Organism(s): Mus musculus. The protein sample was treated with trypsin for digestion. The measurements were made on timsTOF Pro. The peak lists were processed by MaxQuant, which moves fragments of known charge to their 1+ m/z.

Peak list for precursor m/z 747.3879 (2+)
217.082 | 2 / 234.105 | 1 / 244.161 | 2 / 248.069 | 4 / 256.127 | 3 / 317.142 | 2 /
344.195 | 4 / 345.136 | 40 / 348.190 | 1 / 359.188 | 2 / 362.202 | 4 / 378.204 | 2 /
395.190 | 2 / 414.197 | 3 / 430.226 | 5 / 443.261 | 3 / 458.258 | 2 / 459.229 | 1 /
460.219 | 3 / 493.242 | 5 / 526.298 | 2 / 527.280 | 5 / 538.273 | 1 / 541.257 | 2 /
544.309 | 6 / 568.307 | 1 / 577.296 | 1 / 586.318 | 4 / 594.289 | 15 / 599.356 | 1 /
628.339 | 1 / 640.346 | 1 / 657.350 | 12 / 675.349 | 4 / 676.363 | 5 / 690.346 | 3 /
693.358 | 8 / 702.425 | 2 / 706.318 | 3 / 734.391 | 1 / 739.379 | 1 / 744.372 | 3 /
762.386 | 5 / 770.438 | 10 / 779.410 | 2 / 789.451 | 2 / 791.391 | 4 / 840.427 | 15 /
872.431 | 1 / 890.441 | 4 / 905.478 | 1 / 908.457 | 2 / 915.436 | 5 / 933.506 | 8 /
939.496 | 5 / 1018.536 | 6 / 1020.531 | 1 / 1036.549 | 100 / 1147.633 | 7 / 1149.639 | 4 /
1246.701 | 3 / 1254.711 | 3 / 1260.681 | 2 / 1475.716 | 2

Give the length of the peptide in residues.
13 residues long.

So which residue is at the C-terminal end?
Lysine, i.e. K.

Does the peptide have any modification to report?
Yes. On the peptide: carbamidomethylation on C2.

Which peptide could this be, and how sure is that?
SC[+57.0215]VITYLAQVDPK
Confidence: 0.99
Could also be: none close

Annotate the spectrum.
244.161,y2
248.069,b2
359.188,y3
458.258,y4
460.219,b4
568.307,y5-H2O
586.318,y5
657.350,y6
706.318,b6-H2O
770.438,y7
890.441,b8-H2O
908.457,b8
933.506,y8
1147.633,y10
1246.701,y11

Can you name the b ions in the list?
b2, b4 and b8.

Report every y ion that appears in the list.
y2, y3, y4, y5, y6, y7, y8, y10 and y11.

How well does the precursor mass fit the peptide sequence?
Theory gives m/z 747.3871; the error is then +1.1 ppm.